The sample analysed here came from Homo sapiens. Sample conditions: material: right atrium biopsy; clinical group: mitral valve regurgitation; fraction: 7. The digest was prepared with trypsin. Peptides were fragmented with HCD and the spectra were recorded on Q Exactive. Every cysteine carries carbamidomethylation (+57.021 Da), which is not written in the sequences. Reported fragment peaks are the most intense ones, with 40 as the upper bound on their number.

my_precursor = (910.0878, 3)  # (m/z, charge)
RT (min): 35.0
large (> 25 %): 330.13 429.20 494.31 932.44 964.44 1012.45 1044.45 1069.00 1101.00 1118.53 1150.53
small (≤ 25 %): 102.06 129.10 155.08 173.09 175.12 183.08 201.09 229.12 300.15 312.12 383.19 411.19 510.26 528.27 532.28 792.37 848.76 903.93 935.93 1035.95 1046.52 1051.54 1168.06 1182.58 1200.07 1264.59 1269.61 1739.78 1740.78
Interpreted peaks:
102.06: a1+
173.09: a2+
175.12: y1+
183.08: b2-H2O+
201.09: b2+
229.12: internal EV
300.15: internal AEV
312.12: b3-H2O+
330.13: b3+
411.19: b4-H2O+
429.20: b4+
510.26: b5-H2O+
528.27: b5+
532.28: y8++
792.37: y13++
903.93: y16-CH4SO++
932.44: y17-CH4SO++
935.93: y16++
964.44: y17++
1012.45: y18-CH4SO++
1035.95: y18-NH3++
1044.45: y18++
1046.52: y8-NH3+
1069.00: y19-CH4SO++
1101.00: y19++
1118.53: y20-CH4SO++
1150.53: y20++
1168.06: y21-CH4SO++
1200.07: y21++
1264.59: y22++
Candidate: EAEVVLCGGTESM[+15.9949]SQAPYCVRNVR
Certainty: high, 90%
Monoisotopic mass: 2727.2415 Da
Cleavages seen: 10 of 23
Protein match: 3-ketoacyl-CoA thiolase, mitochondrial (ACAA2, P42765)
Location: 110-133
Measured neutral mass: 2727.242 Da
Order not fixed by the main ion series: E1-A2, G9-E11, S12-A16, P17-V23